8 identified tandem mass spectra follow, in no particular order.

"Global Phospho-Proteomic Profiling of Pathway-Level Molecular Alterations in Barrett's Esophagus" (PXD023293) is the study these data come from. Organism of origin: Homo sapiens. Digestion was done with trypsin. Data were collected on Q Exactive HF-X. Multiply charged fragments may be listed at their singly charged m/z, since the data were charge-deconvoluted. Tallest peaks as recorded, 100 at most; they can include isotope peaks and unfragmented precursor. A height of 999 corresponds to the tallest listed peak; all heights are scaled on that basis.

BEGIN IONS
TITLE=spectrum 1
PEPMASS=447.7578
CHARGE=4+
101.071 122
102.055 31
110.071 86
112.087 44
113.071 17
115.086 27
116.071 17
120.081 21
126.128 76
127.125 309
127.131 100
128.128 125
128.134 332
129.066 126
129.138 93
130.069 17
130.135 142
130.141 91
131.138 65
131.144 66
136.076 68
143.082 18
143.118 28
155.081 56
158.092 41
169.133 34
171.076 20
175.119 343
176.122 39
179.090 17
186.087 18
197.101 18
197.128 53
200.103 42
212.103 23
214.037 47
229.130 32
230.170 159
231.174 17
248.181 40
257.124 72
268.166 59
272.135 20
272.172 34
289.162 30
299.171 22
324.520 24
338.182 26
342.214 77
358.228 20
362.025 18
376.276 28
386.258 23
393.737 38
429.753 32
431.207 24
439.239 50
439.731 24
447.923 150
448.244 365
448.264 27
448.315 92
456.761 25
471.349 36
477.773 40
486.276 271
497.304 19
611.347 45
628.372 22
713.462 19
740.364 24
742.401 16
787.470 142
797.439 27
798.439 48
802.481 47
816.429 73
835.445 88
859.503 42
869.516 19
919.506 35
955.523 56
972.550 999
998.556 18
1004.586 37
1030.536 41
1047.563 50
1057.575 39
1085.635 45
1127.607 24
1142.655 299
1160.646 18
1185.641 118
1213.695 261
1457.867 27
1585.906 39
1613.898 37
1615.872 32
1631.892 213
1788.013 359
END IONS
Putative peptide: (tmt)-RQNLQEEK(tmt)ER
How sure: near certain
Formula: C69[13C]8H132N22[15N]2O24
Neutral mass: 1787.002 Da
Peak identities:
  175.119 y1 +R
  919.506 y5
  1047.563 y6 +Q
  1160.646 y7 +L
  628.372 b3 +(tmt)-RQN
  869.516 b5 +LQ
  998.556 b6 +E
  1127.607 b7 +E
  1613.898 b9 +K(tmt)E
  158.092 y1-NH3
  1030.536 y6-NH3
  497.304 b2-NH3
  611.347 b3-NH3
  1585.906 a9
  1788.013 p
  101.071 imm. Q
  102.055 imm. E
  112.087 imm. R-NH3
  230.170 cleaved tag
  126.128 reporter
  127.125 reporter
  127.131 reporter
  128.128 reporter
  128.134 reporter
  129.138 reporter
  130.135 reporter
  130.141 reporter
  131.138 reporter
  131.144 reporter
  176.122 y1 isotope
  231.174 cleaved tag isotope

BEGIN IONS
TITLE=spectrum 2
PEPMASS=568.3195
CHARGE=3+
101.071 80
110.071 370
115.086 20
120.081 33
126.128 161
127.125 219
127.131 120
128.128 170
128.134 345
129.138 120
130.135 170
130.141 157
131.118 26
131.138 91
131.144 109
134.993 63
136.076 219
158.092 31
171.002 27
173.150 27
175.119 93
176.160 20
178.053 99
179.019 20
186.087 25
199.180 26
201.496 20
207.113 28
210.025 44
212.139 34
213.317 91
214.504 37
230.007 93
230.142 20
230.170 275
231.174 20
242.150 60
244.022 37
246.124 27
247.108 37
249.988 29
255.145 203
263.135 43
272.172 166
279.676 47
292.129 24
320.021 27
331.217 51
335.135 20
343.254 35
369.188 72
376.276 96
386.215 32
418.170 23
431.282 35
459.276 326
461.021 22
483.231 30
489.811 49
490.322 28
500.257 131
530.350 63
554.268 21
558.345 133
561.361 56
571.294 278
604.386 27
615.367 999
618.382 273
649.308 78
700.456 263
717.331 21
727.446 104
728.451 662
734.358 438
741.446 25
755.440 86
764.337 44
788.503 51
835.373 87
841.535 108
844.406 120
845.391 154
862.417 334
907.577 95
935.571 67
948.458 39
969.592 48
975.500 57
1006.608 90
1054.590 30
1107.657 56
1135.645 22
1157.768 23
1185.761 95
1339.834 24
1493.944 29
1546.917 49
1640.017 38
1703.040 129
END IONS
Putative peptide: (tmt)-TQVGLIQYANNPR
How sure: near certain
Formula: C72[13C]4H124N21[15N]O22
Neutral mass: 1701.937 Da
Peak identities:
  175.119 y1 +R
  272.172 y2 +P
  386.215 y3 +N
  500.257 y4 +N
  571.294 y5 +A
  734.358 y6 +Y
  862.417 y7 +Q
  975.500 y8 +I
  331.217 b1 +(tmt)-T
  459.276 b2 +Q
  558.345 b3 +V
  615.367 b4 +G
  728.451 b5 +L
  841.535 b6 +I
  969.592 b7 +Q
  158.092 y1-NH3
  255.145 y2-NH3
  369.188 y3-NH3
  483.231 y4-NH3
  554.268 y5-NH3
  717.331 y6-NH3
  845.391 y7-NH3
  431.282 a2
  530.350 a3
  700.456 a5
  186.087 internal-AN
  242.150 internal-IQ
  292.129 internal-QY
  101.071 imm. Q
  136.076 imm. Y
  230.170 cleaved tag
  126.128 reporter
  127.125 reporter
  127.131 reporter
  128.128 reporter
  128.134 reporter
  129.138 reporter
  130.135 reporter
  130.141 reporter
  131.138 reporter
  131.144 reporter
  231.174 cleaved tag isotope

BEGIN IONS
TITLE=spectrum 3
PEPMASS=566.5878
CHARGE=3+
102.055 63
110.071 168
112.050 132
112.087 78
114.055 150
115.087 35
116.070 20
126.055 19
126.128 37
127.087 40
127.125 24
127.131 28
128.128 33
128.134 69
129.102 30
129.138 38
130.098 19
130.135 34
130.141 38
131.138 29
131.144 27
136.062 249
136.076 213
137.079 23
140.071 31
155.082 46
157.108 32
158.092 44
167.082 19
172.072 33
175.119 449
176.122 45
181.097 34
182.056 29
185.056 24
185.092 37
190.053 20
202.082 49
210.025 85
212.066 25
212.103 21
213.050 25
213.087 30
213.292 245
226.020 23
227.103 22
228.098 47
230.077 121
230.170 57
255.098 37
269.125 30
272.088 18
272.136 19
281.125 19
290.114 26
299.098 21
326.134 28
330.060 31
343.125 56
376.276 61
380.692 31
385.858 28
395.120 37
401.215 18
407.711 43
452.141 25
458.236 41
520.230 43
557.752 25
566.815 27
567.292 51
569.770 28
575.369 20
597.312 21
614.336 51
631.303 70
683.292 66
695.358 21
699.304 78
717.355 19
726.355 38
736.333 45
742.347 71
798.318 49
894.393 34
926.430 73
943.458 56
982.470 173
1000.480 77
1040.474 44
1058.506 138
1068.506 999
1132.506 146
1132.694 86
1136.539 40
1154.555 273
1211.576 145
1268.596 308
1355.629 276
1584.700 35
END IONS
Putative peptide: (ac)-ANDSGGPGGPSPSERDR
How sure: near certain
Formula: C66H104N24O29
Neutral mass: 1696.742 Da
Peak identities:
  175.119 y1 +R
  943.458 y8
  1000.480 y9 +G
  1154.555 y11 +PG
  1211.576 y12 +G
  1268.596 y13 +G
  1355.629 y14 +S
  1584.700 y16 +ND
  114.055 b1 +(ac)-A
  228.098 b2 +N
  343.125 b3 +D
  157.108 y1-H2O
  158.092 y1-NH3
  272.136 y2-H2O
  742.347 y6-NH3
  926.430 y8-NH3
  982.470 y9-H2O
  1040.474 y10-NH3
  1136.539 y11-H2O
  202.082 internal-SGG
  212.103 internal-GGP
  269.125 internal-GGPG
  102.055 imm. E
  112.087 imm. R-NH3
  126.128 reporter
  127.125 reporter
  127.131 reporter
  128.128 reporter
  128.134 reporter
  129.138 reporter
  130.135 reporter
  130.141 reporter
  131.138 reporter
  131.144 reporter
  176.122 y1 isotope

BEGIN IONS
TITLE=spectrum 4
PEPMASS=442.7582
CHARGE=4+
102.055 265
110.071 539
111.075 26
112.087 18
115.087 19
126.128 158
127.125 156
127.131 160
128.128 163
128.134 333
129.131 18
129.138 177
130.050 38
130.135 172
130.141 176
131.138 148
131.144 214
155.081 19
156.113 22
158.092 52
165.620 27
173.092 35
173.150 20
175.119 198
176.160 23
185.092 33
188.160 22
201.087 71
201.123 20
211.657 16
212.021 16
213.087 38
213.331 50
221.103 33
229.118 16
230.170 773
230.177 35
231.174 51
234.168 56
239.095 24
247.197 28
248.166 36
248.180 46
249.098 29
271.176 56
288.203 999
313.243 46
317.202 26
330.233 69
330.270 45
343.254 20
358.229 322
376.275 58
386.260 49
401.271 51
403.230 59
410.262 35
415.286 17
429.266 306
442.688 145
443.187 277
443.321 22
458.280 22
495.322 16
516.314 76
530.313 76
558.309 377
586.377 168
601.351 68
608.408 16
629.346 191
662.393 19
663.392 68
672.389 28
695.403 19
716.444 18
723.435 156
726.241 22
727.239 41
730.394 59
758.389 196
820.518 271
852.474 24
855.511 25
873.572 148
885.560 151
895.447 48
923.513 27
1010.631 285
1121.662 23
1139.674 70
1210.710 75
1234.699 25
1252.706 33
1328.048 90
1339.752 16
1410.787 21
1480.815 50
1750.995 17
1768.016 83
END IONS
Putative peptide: (tmt)-QAEAEHK(tmt)IDLR
How sure: near certain
Formula: C71[13C]8H132N20[15N]2O23
Neutral mass: 1767.004 Da
Peak identities:
  175.119 y1 +R
  288.203 y2 +L
  403.230 y3 +D
  516.314 y4 +I
  873.572 y5 +K(tmt)
  1010.631 y6 +H
  1139.674 y7 +E
  1210.710 y8 +A
  1339.752 y9 +E
  1410.787 y10 +A
  358.229 b1 +(tmt)-Q
  429.266 b2 +A
  558.309 b3 +E
  629.346 b4 +A
  758.389 b5 +E
  895.447 b6 +H
  1252.706 b7 +K(tmt)
  1480.815 b9 +ID
  158.092 y1-NH3
  271.176 y2-NH3
  1121.662 y7-H2O
  1234.699 b7-H2O
  330.233 a1
  401.271 a2
  530.313 a3
  601.351 a4
  730.394 a5
  1768.016 p
  173.092 internal-AE-CO
  201.087 internal-AE
  201.123 internal-ID-CO
  229.118 internal-ID
  495.322 internal-HK(tmt)
  586.377 internal-K(tmt)ID
  608.408 internal-HK(tmt)I
  695.403 internal-AEHK(tmt)
  723.435 internal-HK(tmt)ID
  102.055 imm. E
  110.071 imm. H
  112.087 imm. R-NH3
  230.170 cleaved tag
  126.128 reporter
  127.125 reporter
  127.131 reporter
  128.128 reporter
  128.134 reporter
  129.131 reporter
  129.138 reporter
  130.135 reporter
  130.141 reporter
  131.138 reporter
  131.144 reporter
  111.075 imm. H isotope
  231.174 cleaved tag isotope

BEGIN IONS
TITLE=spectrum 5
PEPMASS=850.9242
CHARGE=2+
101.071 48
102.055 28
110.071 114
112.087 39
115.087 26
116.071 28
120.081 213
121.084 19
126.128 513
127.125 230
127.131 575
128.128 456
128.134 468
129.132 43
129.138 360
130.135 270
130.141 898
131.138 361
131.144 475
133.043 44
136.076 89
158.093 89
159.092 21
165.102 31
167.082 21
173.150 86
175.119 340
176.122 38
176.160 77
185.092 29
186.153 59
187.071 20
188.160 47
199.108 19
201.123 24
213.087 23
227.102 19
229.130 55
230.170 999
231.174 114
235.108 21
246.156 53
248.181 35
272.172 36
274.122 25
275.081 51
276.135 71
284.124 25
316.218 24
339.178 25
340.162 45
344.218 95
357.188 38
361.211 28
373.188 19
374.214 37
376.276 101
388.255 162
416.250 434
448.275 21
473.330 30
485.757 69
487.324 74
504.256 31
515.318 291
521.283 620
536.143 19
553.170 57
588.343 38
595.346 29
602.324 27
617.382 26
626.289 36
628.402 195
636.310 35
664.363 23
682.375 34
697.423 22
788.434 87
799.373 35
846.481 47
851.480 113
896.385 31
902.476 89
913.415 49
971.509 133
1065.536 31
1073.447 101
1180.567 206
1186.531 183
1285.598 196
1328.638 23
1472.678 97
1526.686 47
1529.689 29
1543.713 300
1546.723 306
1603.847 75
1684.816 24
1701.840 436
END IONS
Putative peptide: (tmt)-WVLC(cam)NYDFQAR
How sure: near certain
Formula: C75[13C]4H114N19[15N]O20S
Neutral mass: 1699.834 Da
Peak identities:
  175.119 y1 +R
  246.156 y2 +A
  374.214 y3 +Q
  521.283 y4 +F
  636.310 y5 +D
  799.373 y6 +Y
  913.415 y7 +N
  1073.447 y8 +C(cam)
  1186.531 y9 +L
  1285.598 y10 +V
  416.250 b1 +(tmt)-W
  515.318 b2 +V
  628.402 b3 +L
  788.434 b4 +C(cam)
  902.476 b5 +N
  1065.536 b6 +Y
  1180.567 b7 +D
  158.093 y1-NH3
  229.130 y2-NH3
  357.188 y3-NH3
  504.256 y4-NH3
  896.385 y7-NH3
  388.255 a1
  487.324 a2
  274.122 internal-LC(cam)
  275.081 internal-C(cam)N
  276.135 internal-FQ
  373.188 internal-VLC(cam)
  553.170 internal-C(cam)NYD
  101.071 imm. Q
  112.087 imm. R-NH3
  120.081 imm. F
  133.043 imm. C(cam)
  136.076 imm. Y
  159.092 imm. W
  230.170 cleaved tag
  126.128 reporter
  127.125 reporter
  127.131 reporter
  128.128 reporter
  128.134 reporter
  129.132 reporter
  129.138 reporter
  130.135 reporter
  130.141 reporter
  131.138 reporter
  131.144 reporter
  121.084 imm. F isotope
  176.122 y1 isotope
  231.174 cleaved tag isotope

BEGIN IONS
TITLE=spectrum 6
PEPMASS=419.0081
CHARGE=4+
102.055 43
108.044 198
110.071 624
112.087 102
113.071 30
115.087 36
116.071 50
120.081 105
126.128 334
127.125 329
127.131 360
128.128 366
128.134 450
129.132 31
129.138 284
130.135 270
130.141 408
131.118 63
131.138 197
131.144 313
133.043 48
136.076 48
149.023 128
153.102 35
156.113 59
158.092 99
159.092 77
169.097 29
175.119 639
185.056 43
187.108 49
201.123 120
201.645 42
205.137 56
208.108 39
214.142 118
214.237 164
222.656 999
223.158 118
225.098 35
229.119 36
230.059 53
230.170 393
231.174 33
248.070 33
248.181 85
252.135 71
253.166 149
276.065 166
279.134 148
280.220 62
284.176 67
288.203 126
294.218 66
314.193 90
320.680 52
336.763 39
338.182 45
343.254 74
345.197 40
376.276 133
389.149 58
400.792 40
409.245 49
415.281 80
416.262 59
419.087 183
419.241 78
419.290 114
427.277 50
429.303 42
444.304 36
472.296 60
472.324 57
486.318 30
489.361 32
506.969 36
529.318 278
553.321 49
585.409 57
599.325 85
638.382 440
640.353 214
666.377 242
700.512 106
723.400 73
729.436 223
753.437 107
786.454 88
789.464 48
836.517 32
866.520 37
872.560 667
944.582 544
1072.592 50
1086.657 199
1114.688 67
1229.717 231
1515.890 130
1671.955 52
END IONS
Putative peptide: (tmt)-K(tmt)LEDLGDLRR
How sure: near certain
Formula: C67[13C]8H131N19[15N]2O21
Neutral mass: 1672.003 Da
Peak identities:
  175.119 y1 +R
  444.304 y3 +LR
  222.656 y3^2+
  729.436 y6 +LGD
  294.218 b1^2+ +(tmt)-K(tmt)
  700.512 b2 +L
  415.281 b3^2+ +E
  944.582 b4 +D
  1114.688 b6 +LG
  1229.717 b7 +D
  158.092 y1-NH3
  314.193 y2-NH3
  427.277 y3-NH3
  214.142 y3-NH3^2+
  599.325 y5-NH3
  102.055 imm. E
  112.087 imm. R-NH3
  230.170 cleaved tag
  126.128 reporter
  127.125 reporter
  127.131 reporter
  128.128 reporter
  128.134 reporter
  129.132 reporter
  129.138 reporter
  130.135 reporter
  130.141 reporter
  131.138 reporter
  131.144 reporter
  223.158 y3^2+ isotope
  231.174 cleaved tag isotope

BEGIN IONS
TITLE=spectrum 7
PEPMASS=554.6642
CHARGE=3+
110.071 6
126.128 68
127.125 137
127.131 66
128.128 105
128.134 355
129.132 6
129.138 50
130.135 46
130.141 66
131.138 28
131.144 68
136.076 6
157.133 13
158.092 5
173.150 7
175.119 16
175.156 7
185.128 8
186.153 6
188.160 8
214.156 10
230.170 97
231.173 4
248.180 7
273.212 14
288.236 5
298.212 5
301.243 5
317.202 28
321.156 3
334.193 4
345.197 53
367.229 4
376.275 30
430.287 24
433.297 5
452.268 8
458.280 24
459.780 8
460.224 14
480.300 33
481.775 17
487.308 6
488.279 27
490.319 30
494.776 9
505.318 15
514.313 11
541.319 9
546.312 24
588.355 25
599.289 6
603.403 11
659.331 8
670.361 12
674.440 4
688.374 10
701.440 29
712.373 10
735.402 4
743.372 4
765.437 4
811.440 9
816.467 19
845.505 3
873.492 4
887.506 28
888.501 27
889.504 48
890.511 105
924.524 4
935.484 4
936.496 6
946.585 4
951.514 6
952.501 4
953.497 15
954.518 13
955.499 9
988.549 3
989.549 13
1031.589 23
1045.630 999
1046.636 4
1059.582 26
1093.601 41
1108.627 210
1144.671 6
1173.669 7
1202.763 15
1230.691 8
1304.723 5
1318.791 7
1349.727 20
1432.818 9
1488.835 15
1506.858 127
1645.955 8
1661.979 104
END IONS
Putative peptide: (tmt)-DDK(tmt)GNAIGGK(tmt)
How sure: very likely
Formula: C63[13C]12H127N16[15N]3O22
Neutral mass: 1660.971 Da
Peak identities:
  376.275 y1 +K(tmt)
  433.297 y2 +G
  490.319 y3 +G
  603.403 y4 +I
  674.440 y5 +A
  845.505 y7 +GN
  1202.763 y8 +K(tmt)
  345.197 b1 +(tmt)-D
  460.224 b2 +D
  988.549 b5 +K(tmt)GN
  494.776 b5^2+
  1059.582 b6 +A
  317.202 a1
  1031.589 a6
  1661.979 p
  230.170 cleaved tag
  126.128 reporter
  127.125 reporter
  127.131 reporter
  128.128 reporter
  128.134 reporter
  129.132 reporter
  129.138 reporter
  130.135 reporter
  130.141 reporter
  131.138 reporter
  131.144 reporter
  231.173 cleaved tag isotope

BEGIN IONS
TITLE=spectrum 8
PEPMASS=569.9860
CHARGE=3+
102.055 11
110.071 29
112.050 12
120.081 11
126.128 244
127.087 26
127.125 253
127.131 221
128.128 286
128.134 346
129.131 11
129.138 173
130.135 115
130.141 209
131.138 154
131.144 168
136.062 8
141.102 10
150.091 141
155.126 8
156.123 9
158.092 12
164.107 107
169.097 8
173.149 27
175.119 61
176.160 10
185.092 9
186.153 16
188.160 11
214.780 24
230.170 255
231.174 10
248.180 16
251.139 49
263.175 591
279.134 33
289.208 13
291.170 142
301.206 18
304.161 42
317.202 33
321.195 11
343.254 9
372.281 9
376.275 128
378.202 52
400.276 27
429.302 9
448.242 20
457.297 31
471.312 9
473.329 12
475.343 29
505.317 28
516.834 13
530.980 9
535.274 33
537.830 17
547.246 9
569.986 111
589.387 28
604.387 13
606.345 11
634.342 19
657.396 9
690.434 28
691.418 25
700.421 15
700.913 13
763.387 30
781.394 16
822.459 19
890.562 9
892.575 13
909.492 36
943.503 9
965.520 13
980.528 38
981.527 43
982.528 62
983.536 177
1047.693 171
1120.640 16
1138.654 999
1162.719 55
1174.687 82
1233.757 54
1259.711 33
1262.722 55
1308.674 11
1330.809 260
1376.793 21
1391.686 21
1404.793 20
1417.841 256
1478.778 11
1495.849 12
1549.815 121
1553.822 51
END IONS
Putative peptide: (tmt)-AVFQK(tmt)ENEER
How sure: very likely
Formula: C69[13C]8H124N18[15N]2O23
Neutral mass: 1706.936 Da
Peak identities:
  175.119 y1 +R
  304.161 y2 +E
  547.246 y4 +NE
  1308.674 y8
  301.206 b1 +(tmt)-A
  400.276 b2 +V
  516.834 b5^2+ +FQK(tmt)
  1404.793 b8 +ENE
  158.092 y1-NH3
  657.396 b4-H2O
  372.281 a2
  1376.793 a8
  569.986 p^3+
  102.055 imm. E
  120.081 imm. F
  230.170 cleaved tag
  126.128 reporter
  127.125 reporter
  127.131 reporter
  128.128 reporter
  128.134 reporter
  129.131 reporter
  129.138 reporter
  130.135 reporter
  130.141 reporter
  131.138 reporter
  131.144 reporter
  231.174 cleaved tag isotope